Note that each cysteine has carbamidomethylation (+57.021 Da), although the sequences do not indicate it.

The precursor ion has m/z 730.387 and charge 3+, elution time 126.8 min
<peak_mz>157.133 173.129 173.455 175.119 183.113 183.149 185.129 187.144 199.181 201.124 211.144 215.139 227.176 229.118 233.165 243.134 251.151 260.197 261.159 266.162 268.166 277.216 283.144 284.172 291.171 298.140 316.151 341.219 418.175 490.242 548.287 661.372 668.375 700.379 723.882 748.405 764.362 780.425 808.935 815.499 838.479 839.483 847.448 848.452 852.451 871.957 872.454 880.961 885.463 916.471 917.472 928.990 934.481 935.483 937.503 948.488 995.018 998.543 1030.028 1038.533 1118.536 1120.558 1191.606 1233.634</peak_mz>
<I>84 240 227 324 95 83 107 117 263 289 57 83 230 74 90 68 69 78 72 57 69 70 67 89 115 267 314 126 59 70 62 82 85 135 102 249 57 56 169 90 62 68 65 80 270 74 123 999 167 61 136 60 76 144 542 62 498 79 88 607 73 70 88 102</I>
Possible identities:
* LSDLGSGIYREIHSLLMER	high, 99%
Modifications: none | Molecular formula: C95H157N27O30S | Calculated monoisotopic mass: 2188.1310 Da | Matched intensity: 69% | From protein: Alpha-1,4 glucan phosphorylase (glgP, D5RDL7) | Organism: Fusobacterium nucleatum | Observed mass: 2188.139 Da
Peak labels: 173.129 is a2, 175.119 is y1, 183.113 is b2-H2O, 199.181 is internal LL-CO, 201.124 is b2, 215.139 is internal EI-CO, 227.176 is internal LL, 229.118 is internal DL, 243.134 is internal EI, 251.151 is internal IH, 298.140 is b3-H2O, 316.151 is b3, 418.175 is y3-NH3, 548.287 is y4, 661.372 is y5, 723.882 is y11++, 748.405 is y6, 780.425 is y12++, 808.935 is y13++, 852.451 is y14++, 871.957 is y15-H2O++, 872.454 is y15-NH3++, 880.961 is y15++, 885.463 is y7, 928.990 is y16-NH3++, 937.503 is y16++, 995.018 is y17++, 998.543 is y8, 1030.028 is y18-NH3++, 1038.533 is y18++, 1191.606 is b11

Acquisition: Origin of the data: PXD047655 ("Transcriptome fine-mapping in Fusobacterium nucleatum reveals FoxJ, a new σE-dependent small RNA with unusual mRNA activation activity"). The sample material stems from Fusobacterium nucleatum subsp. nucleatum ATCC 23726. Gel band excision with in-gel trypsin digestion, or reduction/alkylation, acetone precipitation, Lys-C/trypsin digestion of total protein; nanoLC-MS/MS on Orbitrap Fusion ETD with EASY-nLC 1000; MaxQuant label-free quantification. Protein cleavage by trypsin. Mass spectrometer: Orbitrap Fusion. Fragmentation method: HCD.